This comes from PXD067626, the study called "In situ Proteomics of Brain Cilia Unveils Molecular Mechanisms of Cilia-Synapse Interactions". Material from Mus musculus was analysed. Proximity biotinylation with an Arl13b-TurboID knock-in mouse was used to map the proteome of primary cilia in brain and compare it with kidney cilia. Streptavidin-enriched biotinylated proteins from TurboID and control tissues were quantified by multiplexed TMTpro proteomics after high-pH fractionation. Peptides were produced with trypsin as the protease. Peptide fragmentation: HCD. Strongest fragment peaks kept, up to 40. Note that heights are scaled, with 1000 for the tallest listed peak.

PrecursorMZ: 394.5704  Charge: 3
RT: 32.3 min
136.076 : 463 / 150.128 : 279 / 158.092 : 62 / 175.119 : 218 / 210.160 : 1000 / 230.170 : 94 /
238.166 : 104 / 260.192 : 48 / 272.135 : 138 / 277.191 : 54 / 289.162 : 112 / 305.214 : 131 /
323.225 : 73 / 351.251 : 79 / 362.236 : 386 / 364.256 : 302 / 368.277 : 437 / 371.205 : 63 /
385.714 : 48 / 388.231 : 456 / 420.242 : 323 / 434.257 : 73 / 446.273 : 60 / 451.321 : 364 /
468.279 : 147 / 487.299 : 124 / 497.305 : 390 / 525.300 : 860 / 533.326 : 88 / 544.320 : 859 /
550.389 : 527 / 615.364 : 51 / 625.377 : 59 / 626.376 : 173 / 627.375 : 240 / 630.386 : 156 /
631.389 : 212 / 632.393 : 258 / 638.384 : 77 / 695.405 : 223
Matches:
- [TMTpro]-GYIGVVNR, 0.99
Modifications: a TMTpro tag on the N-terminus; Elemental formula: C47[13C]7H89N13[15N]2O14; Monoisotopic mass: 1180.6889 Da; Share of listed intensity explained: 47%; Bonds covered: 7 of 7; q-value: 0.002; Stretches of unproven order: none
Explained peaks: 525.300 -> b2, 544.320 -> y5, 136.076 -> imm Y, 388.231 -> y3, 497.305 -> a2, 362.236 -> b1, 695.405 -> b4, 175.119 -> y1, 272.135 -> y2-NH3, 305.214 -> tag ion, 487.299 -> y4, 289.162 -> y2, 638.384 -> b3, 371.205 -> y3-NH3, 158.092 -> y1-NH3